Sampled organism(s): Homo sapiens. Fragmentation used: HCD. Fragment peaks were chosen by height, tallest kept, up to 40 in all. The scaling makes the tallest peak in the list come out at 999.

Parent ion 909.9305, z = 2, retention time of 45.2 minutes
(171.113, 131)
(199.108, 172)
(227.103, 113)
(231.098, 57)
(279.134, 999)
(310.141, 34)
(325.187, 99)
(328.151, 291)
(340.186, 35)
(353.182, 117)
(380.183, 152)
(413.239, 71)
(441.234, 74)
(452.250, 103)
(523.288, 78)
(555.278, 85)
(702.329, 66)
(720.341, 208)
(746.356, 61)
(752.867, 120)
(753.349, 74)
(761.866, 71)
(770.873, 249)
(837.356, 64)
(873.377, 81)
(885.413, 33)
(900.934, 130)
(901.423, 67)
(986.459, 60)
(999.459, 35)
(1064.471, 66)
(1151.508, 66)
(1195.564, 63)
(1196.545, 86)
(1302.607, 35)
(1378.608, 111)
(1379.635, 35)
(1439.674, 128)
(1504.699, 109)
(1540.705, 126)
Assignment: TPELNLDQ(+0.98)FHDKTPY
Certainty: secure, 99%
Modified residues: deamidation on Q8
Formula: C82H119N19O28
Theoretical neutral mass: 1817.8472 Da
Bond coverage: 8 of 14
From protein: Calnexin (CANX, P27824)
Order not fixed by the main ion series: T1-P2, D7-H10, D11-K12, P14-Y15
Labelled peaks: 279.13: y2 | 328.15: b3 | 770.87: b13^2 | 720.34: b12^2 | 199.11: b2 | 380.18: y3 | 171.11: a2 | 900.93: precursor-18^2 | 1439.67: b12 | 1540.71: b13 | 227.10: internal-PE | 1378.61: y11 | 1196.55: b10 | 555.28: b5 | 441.23: b4 | 761.87: b13-18^2 | 413.24: a4 | 901.42: precursor-17^2 | 1151.51: y9 | 746.36: y12^2 | 340.19: internal-PEL | 310.14: b3-18